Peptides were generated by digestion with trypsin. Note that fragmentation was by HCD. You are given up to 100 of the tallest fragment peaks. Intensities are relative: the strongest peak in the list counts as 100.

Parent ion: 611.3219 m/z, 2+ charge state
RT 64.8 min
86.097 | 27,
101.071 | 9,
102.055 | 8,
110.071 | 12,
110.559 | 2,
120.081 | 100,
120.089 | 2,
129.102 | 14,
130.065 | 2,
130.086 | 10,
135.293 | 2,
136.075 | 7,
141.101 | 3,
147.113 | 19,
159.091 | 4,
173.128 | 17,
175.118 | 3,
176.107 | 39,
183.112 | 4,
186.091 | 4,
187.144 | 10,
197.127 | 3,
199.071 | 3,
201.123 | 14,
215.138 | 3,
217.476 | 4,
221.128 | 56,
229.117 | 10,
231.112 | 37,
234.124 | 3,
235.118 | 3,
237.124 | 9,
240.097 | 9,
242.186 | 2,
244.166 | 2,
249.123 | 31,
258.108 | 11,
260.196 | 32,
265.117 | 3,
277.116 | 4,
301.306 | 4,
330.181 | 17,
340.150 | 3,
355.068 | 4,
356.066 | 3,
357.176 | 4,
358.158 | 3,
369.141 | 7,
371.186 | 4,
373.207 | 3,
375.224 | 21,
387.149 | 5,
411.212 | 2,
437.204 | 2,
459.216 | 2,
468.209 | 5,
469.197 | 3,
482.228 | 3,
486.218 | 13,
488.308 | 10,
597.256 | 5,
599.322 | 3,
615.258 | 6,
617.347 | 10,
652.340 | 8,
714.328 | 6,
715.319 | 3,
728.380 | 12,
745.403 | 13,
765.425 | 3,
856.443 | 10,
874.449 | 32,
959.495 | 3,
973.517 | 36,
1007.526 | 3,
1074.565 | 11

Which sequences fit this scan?
- FTVEQEIDLK: 0.99

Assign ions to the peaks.
86.10	immonium L/I
101.07	immonium Q
102.06	immonium E
120.08	immonium F
129.10	y1-18
130.09	y1-17
147.11	y1
173.13	internal TV-28
183.11	internal TV-18
201.12	internal TV
221.13	a2
229.12	internal VE
231.11	b2-18
240.10	internal EQ-18
242.19	y2-18
249.12	b2
258.11	internal EQ
260.20	y2
330.18	b3-18
340.15	internal EID-18
357.18	internal VEQ
358.16	internal EID
369.14	internal EQE-18
373.21	y6^2
375.22	y3
387.15	internal EQE
486.22	internal VEQE
488.31	y4
617.35	y5
728.38	y6-17
745.40	y6
856.44	y7-18
874.45	y7
973.52	y8
1074.57	y9

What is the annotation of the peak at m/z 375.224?
m/z 375.224 is due to y3, that is, the last 3 residues (DLK), charge 1+.

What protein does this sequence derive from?
Neuroserpin (SERPINI1, Q99574), residues 295 to 304.

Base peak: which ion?
m/z 120.081 is assigned as immonium F, that is, the immonium ion of phenylalanine.

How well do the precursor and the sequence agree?
The calculated value is m/z 611.3217, and the resulting error is +0.3 ppm.